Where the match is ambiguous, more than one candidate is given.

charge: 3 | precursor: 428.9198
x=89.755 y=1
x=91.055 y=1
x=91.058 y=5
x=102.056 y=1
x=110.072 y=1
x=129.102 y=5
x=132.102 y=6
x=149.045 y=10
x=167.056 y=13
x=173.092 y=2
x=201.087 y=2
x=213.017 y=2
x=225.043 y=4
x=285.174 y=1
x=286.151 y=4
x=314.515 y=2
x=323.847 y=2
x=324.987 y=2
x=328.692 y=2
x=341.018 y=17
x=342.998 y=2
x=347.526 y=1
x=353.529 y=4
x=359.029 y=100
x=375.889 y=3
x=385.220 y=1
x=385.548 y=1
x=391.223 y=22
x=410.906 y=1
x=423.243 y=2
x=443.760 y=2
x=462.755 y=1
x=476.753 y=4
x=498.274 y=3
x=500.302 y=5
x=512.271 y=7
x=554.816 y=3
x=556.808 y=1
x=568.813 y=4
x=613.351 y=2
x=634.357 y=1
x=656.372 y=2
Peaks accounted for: E immonium 102.056; y1 132.102; b2 286.151; precursor-NH3 3+ 423.243; y7 2+ 443.760; b7-NH3 2+ 476.753; y8 2+ 500.302; b8-NH3 2+ 512.271; b9-NH3 2+ 568.813
Putative IDs:
- RELREREALL	90%
Mods: none; Chemical formula: C54H97N19O17; Theoretical neutral mass: 1283.7310 Da; Bonds covered: 3 of 9; Source protein: A-kinase anchor protein 13 (AKAP13, Q12802); Location: 2610-2619; Order taken from the database: R1-E2, R4-L9

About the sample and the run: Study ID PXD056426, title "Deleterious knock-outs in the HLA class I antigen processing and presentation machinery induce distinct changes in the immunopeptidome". The specimen is from Homo sapiens. Sample conditions: strain: HAP1; material: cultured cells; extract: HLA class I immunopeptides (W6/32 immunoprecipitation). Was there a digestion step? No, the peptides were measured without protease treatment. Acquisition: HCD on Q Exactive HF.